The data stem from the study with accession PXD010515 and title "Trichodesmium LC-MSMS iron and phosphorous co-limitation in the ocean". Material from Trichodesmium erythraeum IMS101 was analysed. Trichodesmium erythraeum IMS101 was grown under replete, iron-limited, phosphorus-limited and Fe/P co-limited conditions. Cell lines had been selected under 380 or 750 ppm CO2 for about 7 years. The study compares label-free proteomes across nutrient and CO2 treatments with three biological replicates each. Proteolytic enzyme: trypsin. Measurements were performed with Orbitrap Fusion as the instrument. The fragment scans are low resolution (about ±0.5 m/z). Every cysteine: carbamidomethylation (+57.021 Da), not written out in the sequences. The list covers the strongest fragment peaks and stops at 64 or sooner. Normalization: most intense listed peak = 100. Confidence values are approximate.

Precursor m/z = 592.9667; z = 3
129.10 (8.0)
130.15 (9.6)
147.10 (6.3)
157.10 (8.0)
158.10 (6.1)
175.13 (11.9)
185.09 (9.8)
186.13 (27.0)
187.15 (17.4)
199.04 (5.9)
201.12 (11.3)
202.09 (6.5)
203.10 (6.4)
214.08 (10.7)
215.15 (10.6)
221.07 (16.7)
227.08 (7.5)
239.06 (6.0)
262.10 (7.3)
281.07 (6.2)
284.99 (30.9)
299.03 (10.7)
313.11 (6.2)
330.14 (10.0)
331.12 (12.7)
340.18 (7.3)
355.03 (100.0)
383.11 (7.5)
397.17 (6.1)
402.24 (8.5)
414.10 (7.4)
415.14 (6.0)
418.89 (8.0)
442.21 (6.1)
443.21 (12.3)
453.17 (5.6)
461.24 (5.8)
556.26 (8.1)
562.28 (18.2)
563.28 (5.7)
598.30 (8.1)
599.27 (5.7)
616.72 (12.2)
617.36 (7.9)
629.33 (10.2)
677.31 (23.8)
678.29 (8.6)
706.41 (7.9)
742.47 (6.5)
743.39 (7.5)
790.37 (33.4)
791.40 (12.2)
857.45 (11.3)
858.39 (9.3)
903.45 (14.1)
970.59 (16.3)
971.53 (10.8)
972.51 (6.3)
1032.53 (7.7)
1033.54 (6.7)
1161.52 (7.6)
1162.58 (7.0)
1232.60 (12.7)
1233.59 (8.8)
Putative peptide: DSQTIAEELLDTAKDK (almost certain)
Mods: none | Precursor mass error: -0.3 ppm | Share of listed intensity explained: 37% | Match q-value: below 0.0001 | From protein: Protein serine/threonine phosphatases (Tery_3297, Q10ZB9) | Stretches of unproven order: D1-Q3, T4-I5, A13-K14
Peak identities:
- 129.10: y1-H2O
- 130.15: y1-NH3
- 147.10: y1
- 175.13: a2
- 185.09: b2-H2O
- 262.10: y2
- 313.11: b3-H2O
- 331.12: b3
- 414.10: b4-H2O
- 443.21: y4-H2O or y8-H2O²⁺
- 461.24: y4
- 562.28: y5
- 563.28: y5 isotope
- 598.30: b6-H2O
- 616.72: y11²⁺
- 677.31: y6
- 678.29: y6 isotope
- 790.37: y7
- 791.40: y7 isotope
- 903.45: y8
- 1032.53: y9
- 1161.52: y10
- 1162.58: y10 isotope
- 1232.60: y11
- 1233.59: y11 isotope